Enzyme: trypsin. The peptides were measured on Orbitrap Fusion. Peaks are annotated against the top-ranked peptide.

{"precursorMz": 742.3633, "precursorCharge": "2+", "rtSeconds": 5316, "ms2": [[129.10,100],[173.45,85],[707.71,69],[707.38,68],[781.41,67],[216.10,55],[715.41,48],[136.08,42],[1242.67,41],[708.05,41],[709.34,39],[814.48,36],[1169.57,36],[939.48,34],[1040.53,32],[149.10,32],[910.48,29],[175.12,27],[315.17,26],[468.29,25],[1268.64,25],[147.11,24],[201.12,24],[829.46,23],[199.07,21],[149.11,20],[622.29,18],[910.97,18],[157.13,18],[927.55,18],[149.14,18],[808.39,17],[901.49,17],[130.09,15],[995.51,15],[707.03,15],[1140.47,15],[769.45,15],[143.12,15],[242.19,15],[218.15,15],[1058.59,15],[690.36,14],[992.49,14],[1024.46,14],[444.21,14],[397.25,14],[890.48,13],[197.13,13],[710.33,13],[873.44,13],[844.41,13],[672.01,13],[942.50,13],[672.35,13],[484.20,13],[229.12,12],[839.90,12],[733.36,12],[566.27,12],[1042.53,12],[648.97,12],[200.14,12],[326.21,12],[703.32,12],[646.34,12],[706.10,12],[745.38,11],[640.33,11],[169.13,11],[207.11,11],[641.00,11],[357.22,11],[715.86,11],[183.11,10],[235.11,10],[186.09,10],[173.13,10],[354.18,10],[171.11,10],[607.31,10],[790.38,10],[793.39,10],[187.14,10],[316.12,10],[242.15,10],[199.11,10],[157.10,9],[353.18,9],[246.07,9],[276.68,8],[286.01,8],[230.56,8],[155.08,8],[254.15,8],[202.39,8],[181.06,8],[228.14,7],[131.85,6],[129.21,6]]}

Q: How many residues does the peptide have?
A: 13 residues in total.

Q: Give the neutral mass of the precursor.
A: With 1.00728 as the proton mass, (m/z − 1.00728) × 2 = 1482.712 Da.

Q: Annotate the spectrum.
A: 175.12 y1 +R, 781.41 y6, 939.48 y8 +GT, 1040.53 y9 +T, 1169.57 y10 +E, 1268.64 y11 +V, 216.10 b2 +SQ, 315.17 b3 +V, 444.21 b4 +E, 703.32 b7 +TGT, 199.07 b2-NH3, 733.36 precursor-H2O(2+)

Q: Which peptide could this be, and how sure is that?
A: SQVETGTPFTFNR, 99%

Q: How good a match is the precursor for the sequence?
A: +1.2 ppm, based on a calculated m/z of 742.3624.

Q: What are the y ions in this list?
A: y1, y6, y8, y9, y10 and y11.